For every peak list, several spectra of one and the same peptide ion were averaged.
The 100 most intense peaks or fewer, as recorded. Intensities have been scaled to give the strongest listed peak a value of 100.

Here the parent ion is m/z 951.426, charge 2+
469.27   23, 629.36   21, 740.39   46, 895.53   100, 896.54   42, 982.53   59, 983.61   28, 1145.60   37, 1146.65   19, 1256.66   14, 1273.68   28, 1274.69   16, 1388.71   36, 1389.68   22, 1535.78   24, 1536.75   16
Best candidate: QTHFDQYSPPDFYTR
Confidence: 90%
Also possible: none found
PTMs: none
Calculated monoisotopic mass: 1900.8380 Da
Matched intensity: 96%
Interpreted peaks: {"629.36": "b(5)", "740.39": "b(6)-NH3", "895.53": "y(7)", "896.54": "y(7) iso1", "982.53": "y(8)", "983.61": "y(8) iso1", "1145.60": "y(9)", "1146.65": "y(9) iso1", "1256.66": "y(10)-NH3", "1273.68": "y(10)", "1274.69": "y(10) iso1", "1388.71": "y(11)", "1389.68": "y(11) iso1", "1535.78": "y(12)", "1536.75": "y(12) iso1"}

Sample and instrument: Organism(s): Zea mays. Fragmentation by HCD. Fragment tolerance: 0.5 m/z.